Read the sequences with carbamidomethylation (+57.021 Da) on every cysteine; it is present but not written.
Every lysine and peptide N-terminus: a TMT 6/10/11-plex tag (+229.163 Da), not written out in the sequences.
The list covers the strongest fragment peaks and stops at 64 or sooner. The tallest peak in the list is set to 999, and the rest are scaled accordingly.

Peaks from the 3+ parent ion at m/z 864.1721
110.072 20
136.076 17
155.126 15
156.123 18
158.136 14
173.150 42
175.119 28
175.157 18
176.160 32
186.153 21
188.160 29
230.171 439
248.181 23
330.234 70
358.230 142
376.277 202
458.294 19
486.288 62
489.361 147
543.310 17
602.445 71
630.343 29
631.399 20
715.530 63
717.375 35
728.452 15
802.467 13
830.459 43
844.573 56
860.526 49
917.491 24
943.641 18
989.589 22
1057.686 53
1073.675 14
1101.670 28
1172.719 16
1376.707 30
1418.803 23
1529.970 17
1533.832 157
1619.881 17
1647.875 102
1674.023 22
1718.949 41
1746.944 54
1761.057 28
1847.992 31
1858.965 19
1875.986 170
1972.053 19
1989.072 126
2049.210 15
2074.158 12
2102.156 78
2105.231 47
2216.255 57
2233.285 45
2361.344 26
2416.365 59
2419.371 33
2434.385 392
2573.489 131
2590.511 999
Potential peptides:
1. QQGSSLSGSKDNVELILK (high, 99%)
Modified residues: only the fixed ones | Molecular formula: C104[13C]12H199N26[15N]3O36 | Error: -0.1 ppm | Cleavages seen: 16 of 17 | From protein: ARF GTPase-activating protein GIT2 (GIT2, Q14161) | Residues: 357-374 | Order not shown by the fragments: G8-S9
Matched peaks:
110.072 20 unknown
136.076 17 unknown
155.126 15 unknown
156.123 18 unknown
158.136 14 unknown
173.150 42 unknown
175.119 28 unknown
175.157 18 unknown
176.160 32 unknown
186.153 21 unknown
188.160 29 unknown
230.171 439 whole tag
248.181 23 unknown
330.234 70 a1
358.230 142 b1
376.277 202 y1
458.294 19 a2
486.288 62 b2
489.361 147 y2
543.310 17 b3
602.445 71 y3
630.343 29 b4
631.399 20 unknown
715.530 63 y4
717.375 35 b5
728.452 15 unknown
802.467 13 a6
830.459 43 b6
844.573 56 y5
860.526 49 unknown
917.491 24 b7
943.641 18 y6
989.589 22 unknown
1057.686 53 y7
1073.675 14 unknown
1101.670 28 unknown
1172.719 16 y8
1376.707 30 unknown
1418.803 23 b10
1529.970 17 y9
1533.832 157 b11
1619.881 17 a12
1647.875 102 b12
1674.023 22 y11
1718.949 41 a13
1746.944 54 b13
1761.057 28 y12
1847.992 31 a14
1858.965 19 b14-NH3
1875.986 170 b14
1972.053 19 b15-NH3
1989.072 126 b15
2049.210 15 unknown
2074.158 12 a16
2102.156 78 b16
2105.231 47 y16
2216.255 57 y17-NH3
2233.285 45 y17
2361.344 26 unknown
2416.365 59 unknown
2419.371 33 unknown
2434.385 392 unknown
2573.489 131 unknown
2590.511 999 parent

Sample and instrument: Sample organism: Homo sapiens. Conditions of this sample: strain: iPSC line with NKX2-1 GFP and SFTPC tdTomato reporters; material: iPSC-derived alveolar epithelial type 2 cells; genotype: doxycycline-inducible KRAS G12D in AAVS1; extract: whole proteome; tmt mix: doxycycline vs vehicle. Enzyme: trypsin. Mass spectrometer used: Q Exactive HF-X. Fragment m/z values are singly charged equivalents where a charge could be assigned, and as recorded otherwise.